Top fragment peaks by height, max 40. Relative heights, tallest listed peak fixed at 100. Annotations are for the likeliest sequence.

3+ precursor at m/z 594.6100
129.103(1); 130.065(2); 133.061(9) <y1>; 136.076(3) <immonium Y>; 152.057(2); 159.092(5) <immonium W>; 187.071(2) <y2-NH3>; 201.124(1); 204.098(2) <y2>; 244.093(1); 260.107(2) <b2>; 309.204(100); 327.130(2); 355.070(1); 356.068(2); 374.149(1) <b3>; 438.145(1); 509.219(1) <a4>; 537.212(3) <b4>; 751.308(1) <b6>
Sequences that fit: {"VC[Carbamidomethyl]NYVDWIQDTIAAN": "fairly high"}
Mods: carbamidomethylation on C2; Monoisotopic mass: 1780.8090 Da; Error: -0.5 ppm; Backbone bonds with an ion: 6 of 14; Order not shown by the fragments: V1-C2, V5-D6, W7-A13

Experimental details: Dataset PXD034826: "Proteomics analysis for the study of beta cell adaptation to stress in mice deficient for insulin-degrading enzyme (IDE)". The sample originates from Mus musculus. Experimental condition: strain: NOD; material: pancreatic islets. The enzyme used for digestion was trypsin. Note that the instrument was timsTOF. Peaks come from MaxQuant's processed lists, in which most multiply charged fragments are given as 1+.